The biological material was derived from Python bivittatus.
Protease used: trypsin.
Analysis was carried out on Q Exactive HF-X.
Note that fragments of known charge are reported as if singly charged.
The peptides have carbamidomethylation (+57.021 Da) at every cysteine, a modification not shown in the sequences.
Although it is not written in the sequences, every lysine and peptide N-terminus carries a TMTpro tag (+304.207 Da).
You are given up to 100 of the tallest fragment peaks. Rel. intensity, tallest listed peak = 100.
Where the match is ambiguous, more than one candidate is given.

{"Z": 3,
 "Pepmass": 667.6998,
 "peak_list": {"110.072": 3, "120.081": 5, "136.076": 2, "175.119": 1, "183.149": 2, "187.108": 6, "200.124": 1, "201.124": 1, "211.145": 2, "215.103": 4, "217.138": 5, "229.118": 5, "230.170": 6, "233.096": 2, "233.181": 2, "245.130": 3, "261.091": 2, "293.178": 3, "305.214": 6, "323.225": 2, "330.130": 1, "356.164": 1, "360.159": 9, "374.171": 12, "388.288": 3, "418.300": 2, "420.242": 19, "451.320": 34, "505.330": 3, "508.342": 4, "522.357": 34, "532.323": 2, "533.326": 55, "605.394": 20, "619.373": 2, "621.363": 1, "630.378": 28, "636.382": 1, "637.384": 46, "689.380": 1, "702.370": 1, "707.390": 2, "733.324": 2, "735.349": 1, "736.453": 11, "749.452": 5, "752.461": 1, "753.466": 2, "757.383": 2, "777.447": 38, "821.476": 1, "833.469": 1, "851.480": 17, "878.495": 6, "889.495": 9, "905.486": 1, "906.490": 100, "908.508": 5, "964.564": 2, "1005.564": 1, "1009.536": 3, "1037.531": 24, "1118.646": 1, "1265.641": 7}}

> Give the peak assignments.
120.081 = immonium F, 183.149 = LP-CO internal, 187.108 = DV-CO internal, 201.124 = LD-CO internal, 211.145 = LP internal, 215.103 = DV internal, 229.118 = LD internal, 233.096 = EM-CO internal, 245.130 = PF internal, 261.091 = EM internal, 305.214 = whole tag, 330.130 = DVD internal, 360.159 = MLD internal, 374.171 = PFE internal, 420.242 = b1, 451.320 = y1, 505.330 = a2, 522.357 = y2, 533.326 = b2, 619.373 = y3-H2O, 630.378 = b3, 637.384 = y3, 733.324 = PFEMLD internal, 736.453 = y4, 749.452 = a4, 777.447 = b4, 833.469 = y5-H2O, 851.480 = y5, 878.495 = a5, 906.490 = b5, 964.564 = y6, 1009.536 = a6, 1037.531 = b6, 1265.641 = b8

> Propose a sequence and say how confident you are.
* DLPFEMLDVDAK - 0.99

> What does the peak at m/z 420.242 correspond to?
It is b1 at m/z 420.242: the first residue (D), charge 1+.

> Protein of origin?
Large ribosomal subunit protein mL39 (MRPL39, A0A9F2RC17), residues 205 to 216.

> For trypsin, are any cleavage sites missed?
Zero missed sites.

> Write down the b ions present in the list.
b1, b2, b3, b4, b5, b6 and b8.